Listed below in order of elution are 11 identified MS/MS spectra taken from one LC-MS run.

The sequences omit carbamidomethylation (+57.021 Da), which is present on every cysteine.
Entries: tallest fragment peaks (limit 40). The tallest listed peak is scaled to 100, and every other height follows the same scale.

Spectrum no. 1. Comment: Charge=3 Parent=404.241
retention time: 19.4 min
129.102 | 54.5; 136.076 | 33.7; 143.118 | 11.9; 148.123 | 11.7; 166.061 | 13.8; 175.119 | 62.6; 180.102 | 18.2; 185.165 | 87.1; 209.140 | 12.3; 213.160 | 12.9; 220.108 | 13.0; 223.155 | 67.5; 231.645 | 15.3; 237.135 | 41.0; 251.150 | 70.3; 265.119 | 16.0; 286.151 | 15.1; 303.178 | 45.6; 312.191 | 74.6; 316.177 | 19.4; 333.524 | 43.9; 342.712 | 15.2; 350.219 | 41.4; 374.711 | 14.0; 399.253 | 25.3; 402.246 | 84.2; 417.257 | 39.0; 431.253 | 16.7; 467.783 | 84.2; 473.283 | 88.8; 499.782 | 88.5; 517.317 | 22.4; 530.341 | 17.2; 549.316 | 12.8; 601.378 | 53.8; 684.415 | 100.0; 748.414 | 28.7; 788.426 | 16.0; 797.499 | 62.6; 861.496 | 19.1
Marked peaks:
m/z 175.119: y1
m/z 303.178: y2
m/z 402.246: y3
m/z 473.283: y4
m/z 601.378: y5
m/z 748.414: y6
m/z 374.711: y6++
m/z 861.496: y7
m/z 431.253: y7++
m/z 499.782: y8++
m/z 333.524: y8+++
m/z 549.316: y9++
m/z 213.160: b2
m/z 350.219: b3
m/z 286.151: y2-NH3
m/z 684.415: y6-CH4SO
m/z 342.712: y6-CH4SO++
m/z 797.499: y7-CH4SO
m/z 399.253: y7-CH4SO++
m/z 467.783: y8-CH4SO++
m/z 517.317: y9-CH4SO++
m/z 185.165: a2
m/z 209.140: int VH-CO
m/z 223.155: int HL-CO
m/z 237.135: int VH
m/z 251.150: int HL
Candidate sequences: {"LVHLM[Oxidation]KAVQR": "99%"}
Cleavages seen: 9 of 9; From protein: Phosphatidylinositol 3-kinase catalytic subunit type 3 (PIK3C3, Q8NEB9); Organism: Homo sapiens; Observed mass: 1209.701 Da

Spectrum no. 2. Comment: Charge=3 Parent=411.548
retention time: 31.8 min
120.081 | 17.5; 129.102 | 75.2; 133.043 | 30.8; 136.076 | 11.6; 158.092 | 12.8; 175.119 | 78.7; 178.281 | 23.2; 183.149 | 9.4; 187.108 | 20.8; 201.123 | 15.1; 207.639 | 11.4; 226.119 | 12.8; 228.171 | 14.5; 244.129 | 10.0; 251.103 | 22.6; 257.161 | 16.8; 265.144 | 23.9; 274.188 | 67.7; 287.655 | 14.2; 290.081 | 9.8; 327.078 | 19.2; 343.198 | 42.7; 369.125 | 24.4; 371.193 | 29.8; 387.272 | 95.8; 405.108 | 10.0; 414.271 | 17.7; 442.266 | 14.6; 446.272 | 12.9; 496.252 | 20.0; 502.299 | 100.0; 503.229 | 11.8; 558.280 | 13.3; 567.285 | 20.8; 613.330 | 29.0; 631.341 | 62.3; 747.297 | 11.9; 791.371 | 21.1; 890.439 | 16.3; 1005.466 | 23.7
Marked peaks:
m/z 175.119: y1
m/z 274.188: y2
m/z 387.272: y3
m/z 502.299: y4
m/z 631.341: y5
m/z 791.371: y6
m/z 890.439: y7
m/z 1005.466: y8
m/z 567.285: y9++
m/z 228.171: b2
m/z 343.198: b3
m/z 442.266: b4
m/z 158.092: y1-NH3
m/z 257.161: y2-NH3
m/z 613.330: y5-H2O
m/z 558.280: y9-H2O++
m/z 414.271: a4
m/z 244.129: int KD
m/z 290.081: int CE
m/z 405.108: int CED
m/z 503.229: int KDVC
m/z 133.043: Imm-C(cam)
Candidate sequences: {"VKDVCEDLVR": "99%"}
Cleavages seen: 9 of 9; From protein: DNA-directed RNA polymerase III subunit RPC2 (POLR3B, Q9NW08); Organism: Homo sapiens; Observed mass: 1231.622 Da

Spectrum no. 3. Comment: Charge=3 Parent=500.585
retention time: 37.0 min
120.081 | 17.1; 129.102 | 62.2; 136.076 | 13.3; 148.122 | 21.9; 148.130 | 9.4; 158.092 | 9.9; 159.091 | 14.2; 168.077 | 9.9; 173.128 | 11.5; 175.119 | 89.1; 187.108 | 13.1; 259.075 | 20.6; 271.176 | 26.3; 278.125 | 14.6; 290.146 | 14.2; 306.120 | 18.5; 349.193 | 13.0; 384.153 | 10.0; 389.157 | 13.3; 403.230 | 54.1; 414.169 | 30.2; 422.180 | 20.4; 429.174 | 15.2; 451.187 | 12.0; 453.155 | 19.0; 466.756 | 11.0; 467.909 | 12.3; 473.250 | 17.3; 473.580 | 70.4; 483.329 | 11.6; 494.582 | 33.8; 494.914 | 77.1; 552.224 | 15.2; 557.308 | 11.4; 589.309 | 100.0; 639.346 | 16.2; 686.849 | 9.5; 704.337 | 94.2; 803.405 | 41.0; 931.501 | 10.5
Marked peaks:
m/z 175.119: y1
m/z 290.146: y2
m/z 403.230: y3
m/z 589.309: y4
m/z 704.337: y5
m/z 803.405: y6
m/z 931.501: y7
m/z 168.077: b2-H2O
m/z 306.120: b3-NH3
m/z 453.155: b4-NH3
m/z 552.224: b5-NH3
m/z 158.092: a2
m/z 494.582: precursor-H2O+++
m/z 494.914: precursor-NH3+++
m/z 159.091: Imm-W
Candidate sequences: {"QGHM[Oxidation]VKVDWLDR": "99%"}
Cleavages seen: 7 of 11; From protein: Phosphatidylinositol 3-kinase catalytic subunit type 3 (PIK3C3, Q8NEB9); Organism: Homo sapiens; Observed mass: 1498.733 Da

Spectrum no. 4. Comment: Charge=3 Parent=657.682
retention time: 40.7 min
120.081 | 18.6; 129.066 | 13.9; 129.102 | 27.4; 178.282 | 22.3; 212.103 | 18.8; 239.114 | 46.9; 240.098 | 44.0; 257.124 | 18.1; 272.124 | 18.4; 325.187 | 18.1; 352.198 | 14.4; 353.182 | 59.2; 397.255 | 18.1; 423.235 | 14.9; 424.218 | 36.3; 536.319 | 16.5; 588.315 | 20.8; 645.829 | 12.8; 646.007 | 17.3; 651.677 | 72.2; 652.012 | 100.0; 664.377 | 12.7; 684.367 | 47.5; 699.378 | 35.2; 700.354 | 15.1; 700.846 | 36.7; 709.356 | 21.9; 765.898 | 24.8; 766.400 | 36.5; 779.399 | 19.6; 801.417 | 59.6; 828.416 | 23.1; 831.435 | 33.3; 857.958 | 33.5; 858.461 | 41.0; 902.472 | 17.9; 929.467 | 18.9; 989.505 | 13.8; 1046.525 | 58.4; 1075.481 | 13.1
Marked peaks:
m/z 397.255: y3
m/z 684.367: y6
m/z 831.435: y7
m/z 902.472: y8
m/z 989.505: y9
m/z 1046.525: y10
m/z 709.356: y13++
m/z 765.898: y14++
m/z 801.417: y15++
m/z 857.958: y16++
m/z 257.124: b2
m/z 129.102: y1-H2O
m/z 700.354: y13-H2O++
m/z 700.846: y13-NH3++
m/z 239.114: b2-H2O
m/z 240.098: b2-NH3
m/z 352.198: b3-H2O
m/z 353.182: b3-NH3
m/z 423.235: b4-H2O
m/z 424.218: b4-NH3
m/z 536.319: b5-H2O
m/z 664.377: b6-H2O
m/z 779.399: b7-H2O
m/z 651.677: precursor-H2O+++
m/z 120.081: Imm-F
m/z 652.012: precursor-H2O+++ isotope
m/z 766.400: y14++ isotope
m/z 858.461: y16++ isotope
Candidate sequences: {"QQIALQDKGSAFSAEHLK": "99%"}
Cleavages seen: 10 of 17; From protein: UV radiation resistance-associated gene protein (UVRAG, Q9P2Y5); Organism: Homo sapiens; Observed mass: 1970.024 Da

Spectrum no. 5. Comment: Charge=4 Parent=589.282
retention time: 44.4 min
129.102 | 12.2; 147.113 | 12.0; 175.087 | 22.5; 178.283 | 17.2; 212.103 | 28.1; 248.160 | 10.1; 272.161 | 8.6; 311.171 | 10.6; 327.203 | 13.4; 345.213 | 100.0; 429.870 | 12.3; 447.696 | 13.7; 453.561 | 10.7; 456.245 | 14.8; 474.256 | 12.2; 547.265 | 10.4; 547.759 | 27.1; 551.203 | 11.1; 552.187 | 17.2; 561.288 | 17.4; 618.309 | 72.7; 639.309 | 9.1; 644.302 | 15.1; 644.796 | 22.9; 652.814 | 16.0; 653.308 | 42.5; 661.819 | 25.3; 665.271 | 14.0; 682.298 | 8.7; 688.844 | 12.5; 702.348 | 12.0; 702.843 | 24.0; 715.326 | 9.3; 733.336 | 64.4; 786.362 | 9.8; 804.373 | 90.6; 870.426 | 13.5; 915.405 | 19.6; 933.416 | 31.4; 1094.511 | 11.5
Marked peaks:
m/z 147.113: y1
m/z 248.160: y2
m/z 345.213: y3
m/z 474.256: y4
m/z 561.288: y5
m/z 618.309: y6
m/z 733.336: y7
m/z 804.373: y8
m/z 933.416: y9
m/z 682.298: b6
m/z 661.819: b11++
m/z 129.102: y1-H2O
m/z 327.203: y3-H2O
m/z 456.245: y4-H2O
m/z 715.326: y7-H2O
m/z 786.362: y8-H2O
m/z 915.405: y9-H2O
m/z 551.203: b5-H2O
m/z 552.187: b5-NH3
m/z 665.271: b6-NH3
m/z 1094.511: b9-NH3
m/z 547.265: b9-H2O++
m/z 547.759: b9-NH3++
m/z 652.814: b11-H2O++
m/z 653.308: b11-NH3++
m/z 702.348: b12-H2O++
m/z 702.843: b12-NH3++
m/z 212.103: int PN
m/z 311.171: int PNV
Candidate sequences: {"QGMHDLKVW[Oxidation]PNVEADGSEPTK": "95%"}
Cleavages seen: 11 of 20; From protein: Phosphatidylinositol 3-kinase catalytic subunit type 3 (PIK3C3, Q8NEB9); Organism: Homo sapiens; Observed mass: 2353.099 Da

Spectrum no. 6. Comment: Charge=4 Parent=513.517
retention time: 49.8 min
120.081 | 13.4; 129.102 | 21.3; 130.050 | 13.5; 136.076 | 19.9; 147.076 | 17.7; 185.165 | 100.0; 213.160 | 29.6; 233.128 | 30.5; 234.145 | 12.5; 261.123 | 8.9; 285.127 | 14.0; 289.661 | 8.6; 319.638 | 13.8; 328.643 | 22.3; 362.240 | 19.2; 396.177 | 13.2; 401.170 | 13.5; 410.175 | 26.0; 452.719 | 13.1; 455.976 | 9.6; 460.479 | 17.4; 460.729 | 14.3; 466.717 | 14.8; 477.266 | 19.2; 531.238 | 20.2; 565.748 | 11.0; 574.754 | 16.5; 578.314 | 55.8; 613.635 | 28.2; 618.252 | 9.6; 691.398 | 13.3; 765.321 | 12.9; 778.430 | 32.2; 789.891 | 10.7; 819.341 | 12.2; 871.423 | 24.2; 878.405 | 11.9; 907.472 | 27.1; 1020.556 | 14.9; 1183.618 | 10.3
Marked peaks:
m/z 234.145: y2
m/z 362.240: y3
m/z 477.266: y4
m/z 578.314: y5
m/z 289.661: y5++
m/z 691.398: y6
m/z 778.430: y7
m/z 907.472: y8
m/z 1020.556: y9
m/z 1183.618: y10
m/z 789.891: y14++
m/z 871.423: y15++
m/z 613.635: y16+++
m/z 460.479: y16++++
m/z 213.160: b2
m/z 129.102: y1-H2O
m/z 185.165: a2
m/z 233.128: int PY-CO
m/z 261.123: int PY
m/z 136.076: Imm-Y
m/z 460.729: y16++++ isotope
Candidate sequences: {"LVPYGNHSYLESLTDKSK": "99%"}
Cleavages seen: 12 of 17; From protein: Beclin-1 (BECN1, Q14457); Organism: Homo sapiens; Observed mass: 2050.039 Da

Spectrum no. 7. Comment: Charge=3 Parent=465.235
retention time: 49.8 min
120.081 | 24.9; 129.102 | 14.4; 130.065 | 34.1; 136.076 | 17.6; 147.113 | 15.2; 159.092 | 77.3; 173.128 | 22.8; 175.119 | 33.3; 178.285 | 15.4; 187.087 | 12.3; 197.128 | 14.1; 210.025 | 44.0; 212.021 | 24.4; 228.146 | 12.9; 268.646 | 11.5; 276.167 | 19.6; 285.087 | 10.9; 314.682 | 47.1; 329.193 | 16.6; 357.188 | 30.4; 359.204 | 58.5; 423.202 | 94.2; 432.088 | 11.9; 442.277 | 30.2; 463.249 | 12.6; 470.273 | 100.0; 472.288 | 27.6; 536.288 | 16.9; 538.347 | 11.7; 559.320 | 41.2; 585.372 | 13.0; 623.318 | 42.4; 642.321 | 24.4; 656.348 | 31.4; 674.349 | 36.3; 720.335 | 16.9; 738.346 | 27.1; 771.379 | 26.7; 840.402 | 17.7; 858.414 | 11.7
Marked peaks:
m/z 175.119: y1
m/z 276.167: y2
m/z 423.202: y3
m/z 536.288: y4
m/z 268.646: y4++
m/z 623.318: y5
m/z 738.346: y6
m/z 228.146: b2
m/z 357.188: b3
m/z 470.273: b4
m/z 656.348: b5
m/z 771.379: b6
m/z 858.414: b7
m/z 359.204: y3-CH4SO
m/z 472.288: y4-CH4SO
m/z 559.320: y5-CH4SO
m/z 674.349: y6-CH4SO
m/z 720.335: y6-H2O
m/z 840.402: b7-H2O
m/z 329.193: a3
m/z 442.277: a4
m/z 159.092: Imm-W
Candidate sequences: {"ARELWDSIM[Oxidation]TR": "99%"}
Cleavages seen: 9 of 10; From protein: Spliceosome associated factor 3, U4/U6 recycling protein (SART3, Q15020); Organism: Homo sapiens; Observed mass: 1392.683 Da

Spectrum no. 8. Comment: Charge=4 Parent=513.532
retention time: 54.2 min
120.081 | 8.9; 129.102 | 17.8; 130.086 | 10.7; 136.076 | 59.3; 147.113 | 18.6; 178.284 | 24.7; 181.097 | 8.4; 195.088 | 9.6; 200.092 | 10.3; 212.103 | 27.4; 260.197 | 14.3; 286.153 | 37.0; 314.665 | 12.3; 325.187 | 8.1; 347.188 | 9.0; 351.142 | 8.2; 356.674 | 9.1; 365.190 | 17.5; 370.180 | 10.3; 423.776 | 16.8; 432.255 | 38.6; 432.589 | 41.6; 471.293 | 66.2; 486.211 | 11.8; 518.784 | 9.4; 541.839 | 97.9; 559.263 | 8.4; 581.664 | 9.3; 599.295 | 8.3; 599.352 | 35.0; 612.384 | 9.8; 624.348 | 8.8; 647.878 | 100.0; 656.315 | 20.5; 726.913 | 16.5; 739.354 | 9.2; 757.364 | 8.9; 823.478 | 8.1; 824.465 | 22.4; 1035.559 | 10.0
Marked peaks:
m/z 147.113: y1
m/z 260.197: y2
m/z 471.293: y4
m/z 541.839: y9++
m/z 599.352: y10++
m/z 647.878: y11++
m/z 432.255: y11+++
m/z 726.913: y13++
m/z 486.211: b4
m/z 599.295: b5
m/z 656.315: b6
m/z 757.364: b7
m/z 129.102: y1-H2O
m/z 130.086: y1-NH3
m/z 739.354: b7-H2O
m/z 370.180: b7-H2O++
m/z 195.088: int HG
m/z 212.103: int PN
m/z 325.187: int LPN
m/z 136.076: Imm-Y
m/z 432.589: y11+++ isotope
Candidate sequences: {"YQHGLGTPDLRQTLPNLK": "99%"}
Cleavages seen: 9 of 17; From protein: UV radiation resistance-associated gene protein (UVRAG, Q9P2Y5); Organism: Homo sapiens; Observed mass: 2050.099 Da

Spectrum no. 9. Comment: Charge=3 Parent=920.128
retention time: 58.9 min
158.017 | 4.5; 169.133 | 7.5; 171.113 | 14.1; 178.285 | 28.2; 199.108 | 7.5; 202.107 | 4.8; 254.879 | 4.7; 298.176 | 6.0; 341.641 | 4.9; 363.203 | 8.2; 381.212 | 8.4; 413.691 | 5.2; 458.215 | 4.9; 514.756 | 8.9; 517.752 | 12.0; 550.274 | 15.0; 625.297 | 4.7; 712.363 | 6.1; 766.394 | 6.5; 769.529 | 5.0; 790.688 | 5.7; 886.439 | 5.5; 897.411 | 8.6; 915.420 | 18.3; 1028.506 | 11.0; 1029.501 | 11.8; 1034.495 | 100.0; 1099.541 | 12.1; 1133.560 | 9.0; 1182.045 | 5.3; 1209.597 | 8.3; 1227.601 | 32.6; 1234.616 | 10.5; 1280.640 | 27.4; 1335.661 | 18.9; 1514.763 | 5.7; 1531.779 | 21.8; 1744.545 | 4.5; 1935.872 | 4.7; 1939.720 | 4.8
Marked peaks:
m/z 1034.495: y9
m/z 517.752: y9++
m/z 1133.560: y10
m/z 1234.616: y11
m/z 1335.661: y12
m/z 1531.779: y14
m/z 766.394: y14++
m/z 1280.640: y24++
m/z 199.108: b2
m/z 915.420: b9
m/z 1028.506: b10
m/z 1099.541: b11
m/z 1227.601: b12
m/z 1514.763: y14-NH3
m/z 625.297: b6-H2O
m/z 897.411: b9-H2O
m/z 1209.597: b12-H2O
m/z 171.113: a2
m/z 298.176: int PVT
m/z 1029.501: b10 isotope
Candidate sequences: {"TPPPSYNSALAQPVTTVPSMGETERK": "85%"}
Cleavages seen: 9 of 25; From protein: UV radiation resistance-associated gene protein (UVRAG, Q9P2Y5); Organism: Homo sapiens; Observed mass: 2757.362 Da

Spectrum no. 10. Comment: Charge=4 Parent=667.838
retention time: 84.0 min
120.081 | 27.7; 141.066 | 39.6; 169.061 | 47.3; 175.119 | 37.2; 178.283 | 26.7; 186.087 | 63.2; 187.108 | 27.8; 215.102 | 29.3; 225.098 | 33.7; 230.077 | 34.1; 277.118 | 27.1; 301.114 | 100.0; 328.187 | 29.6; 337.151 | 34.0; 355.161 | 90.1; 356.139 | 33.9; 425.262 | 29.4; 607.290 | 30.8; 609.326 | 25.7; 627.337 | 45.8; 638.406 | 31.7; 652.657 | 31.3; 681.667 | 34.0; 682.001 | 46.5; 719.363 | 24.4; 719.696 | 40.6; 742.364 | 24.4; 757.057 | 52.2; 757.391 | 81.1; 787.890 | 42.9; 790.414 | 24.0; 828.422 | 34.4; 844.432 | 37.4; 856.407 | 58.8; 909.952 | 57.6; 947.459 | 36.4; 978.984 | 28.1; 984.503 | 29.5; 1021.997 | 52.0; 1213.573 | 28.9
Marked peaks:
m/z 175.119: y1
m/z 425.262: y3
m/z 627.337: y4
m/z 742.364: y5
m/z 856.407: y6
m/z 984.503: y7
m/z 1213.573: y9
m/z 607.290: y9++
m/z 787.890: y12++
m/z 844.432: y13++
m/z 909.952: y14++
m/z 652.657: y15+++
m/z 1021.997: y16++
m/z 681.667: y16+++
m/z 719.363: y17+++
m/z 757.057: y18+++
m/z 828.422: y20+++
m/z 186.087: b2
m/z 301.114: b3
m/z 169.061: b2-NH3
m/z 609.326: b6-NH3
m/z 187.108: int DV-CO
m/z 215.102: int DV
m/z 225.098: int SH
m/z 230.077: int ND
m/z 328.187: int DVL
m/z 356.139: int SHM
m/z 120.081: Imm-F
m/z 682.001: y16+++ isotope
m/z 719.696: y17+++ isotope
m/z 757.391: y18+++ isotope
Candidate sequences: {"ANDVLLSHMITFLNDKNDW[Oxidation]HLR": "95%"}
Cleavages seen: 16 of 21; From protein: Phosphoinositide 3-kinase regulatory subunit 4 (PIK3R4, Q99570); Organism: Homo sapiens; Observed mass: 2667.323 Da

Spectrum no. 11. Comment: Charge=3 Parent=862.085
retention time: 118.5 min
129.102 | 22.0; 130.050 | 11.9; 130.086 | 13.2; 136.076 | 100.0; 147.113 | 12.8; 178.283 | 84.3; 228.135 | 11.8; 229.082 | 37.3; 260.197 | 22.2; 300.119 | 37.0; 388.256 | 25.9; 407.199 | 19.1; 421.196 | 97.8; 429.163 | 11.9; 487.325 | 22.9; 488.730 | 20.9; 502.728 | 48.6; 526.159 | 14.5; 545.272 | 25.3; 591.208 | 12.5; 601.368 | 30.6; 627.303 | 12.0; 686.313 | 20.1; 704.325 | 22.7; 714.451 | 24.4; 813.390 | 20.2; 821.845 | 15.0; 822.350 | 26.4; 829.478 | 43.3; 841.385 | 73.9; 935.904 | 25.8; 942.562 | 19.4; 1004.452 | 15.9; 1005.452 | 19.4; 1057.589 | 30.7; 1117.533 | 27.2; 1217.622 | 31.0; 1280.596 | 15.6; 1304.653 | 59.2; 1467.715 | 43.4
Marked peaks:
m/z 147.113: y1
m/z 260.197: y2
m/z 388.256: y3
m/z 487.325: y4
m/z 601.368: y5
m/z 714.451: y6
m/z 829.478: y7
m/z 942.562: y8
m/z 1057.589: y9
m/z 1217.622: y10
m/z 1304.653: y11
m/z 1467.715: y12
m/z 229.082: b2
m/z 300.119: b3
m/z 429.163: b4
m/z 704.325: b6
m/z 841.385: b7
m/z 421.196: b7++
m/z 1004.452: b8
m/z 502.728: b8++
m/z 1117.533: b9
m/z 1280.596: b10
m/z 821.845: b13++
m/z 935.904: b15++
m/z 129.102: y1-H2O
m/z 130.086: y1-NH3
m/z 686.313: b6-H2O
m/z 813.390: a7
m/z 228.135: int IN
m/z 526.159: int YSCD
m/z 136.076: Imm-Y
m/z 822.350: b13++ isotope
m/z 1005.452: b8 isotope
Candidate sequences: {"[Acetyl]-GEAEKFHYIYSCDLDINVQLK": "99%"}
Cleavages seen: 18 of 20; From protein: Phosphatidylinositol 3-kinase catalytic subunit type 3 (PIK3C3, Q8NEB9); Organism: Homo sapiens; Observed mass: 2583.233 Da

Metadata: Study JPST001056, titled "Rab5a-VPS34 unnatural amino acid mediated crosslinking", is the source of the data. Derived from Homo sapiens. Proteolytic enzyme: trypsin. Analysis was carried out on Orbitrap Fusion Lumos.